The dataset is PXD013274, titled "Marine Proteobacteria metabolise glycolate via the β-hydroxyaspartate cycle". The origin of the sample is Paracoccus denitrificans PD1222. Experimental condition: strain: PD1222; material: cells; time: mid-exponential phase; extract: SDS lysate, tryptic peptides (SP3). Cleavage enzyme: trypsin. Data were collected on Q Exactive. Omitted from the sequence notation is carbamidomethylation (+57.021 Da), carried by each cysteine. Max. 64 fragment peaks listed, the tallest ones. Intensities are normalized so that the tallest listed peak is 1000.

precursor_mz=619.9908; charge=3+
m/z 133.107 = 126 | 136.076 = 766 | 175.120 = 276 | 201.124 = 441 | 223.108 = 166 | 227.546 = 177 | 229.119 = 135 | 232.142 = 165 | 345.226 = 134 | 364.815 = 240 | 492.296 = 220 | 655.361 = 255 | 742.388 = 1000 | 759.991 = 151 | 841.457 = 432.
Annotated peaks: 175.120 y1 +R, 232.142 y2 +G, 345.226 y3 +L, 492.296 y4 +F, 655.361 y5 +Y, 742.388 y6 +S, 841.457 y7 +V, 201.124 b2 +IS, 136.076 imm Y
Sequence: ISYAPMSGPLVSYFLGR - very strong
Chemical formula: C87H132N20O23S
Monoisotopic mass: 1856.9495 Da
Precursor error: +0.6 ppm
Matched intensity: 79%
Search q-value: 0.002
From protein: Asparagine synthetase domain-containing protein (Pden_3554, A1B7Y0)
Position in protein: 474-490
Species: Paracoccus denitrificans